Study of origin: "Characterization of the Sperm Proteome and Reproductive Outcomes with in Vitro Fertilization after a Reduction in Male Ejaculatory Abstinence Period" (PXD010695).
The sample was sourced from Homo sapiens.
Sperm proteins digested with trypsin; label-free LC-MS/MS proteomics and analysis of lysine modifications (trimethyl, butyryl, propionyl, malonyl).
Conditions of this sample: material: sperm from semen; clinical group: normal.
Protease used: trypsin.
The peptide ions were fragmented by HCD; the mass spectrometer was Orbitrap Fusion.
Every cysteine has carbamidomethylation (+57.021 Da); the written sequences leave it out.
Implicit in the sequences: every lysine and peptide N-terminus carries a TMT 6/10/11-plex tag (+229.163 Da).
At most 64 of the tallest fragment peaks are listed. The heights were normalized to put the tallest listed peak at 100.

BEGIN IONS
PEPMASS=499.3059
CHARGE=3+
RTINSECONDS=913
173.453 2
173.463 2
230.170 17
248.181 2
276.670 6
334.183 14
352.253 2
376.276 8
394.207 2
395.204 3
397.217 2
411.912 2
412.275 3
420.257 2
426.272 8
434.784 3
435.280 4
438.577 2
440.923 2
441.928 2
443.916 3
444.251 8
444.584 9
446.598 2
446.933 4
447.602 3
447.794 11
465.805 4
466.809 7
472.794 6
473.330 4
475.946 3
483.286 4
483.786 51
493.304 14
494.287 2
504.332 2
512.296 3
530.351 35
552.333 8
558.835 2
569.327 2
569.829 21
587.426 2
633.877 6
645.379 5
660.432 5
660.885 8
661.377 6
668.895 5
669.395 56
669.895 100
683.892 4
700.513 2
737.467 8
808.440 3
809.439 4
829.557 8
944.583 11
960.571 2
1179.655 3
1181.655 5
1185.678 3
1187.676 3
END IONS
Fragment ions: nothing assigned
Candidates, best first: unknown
Neutral mass: 1494.896 Da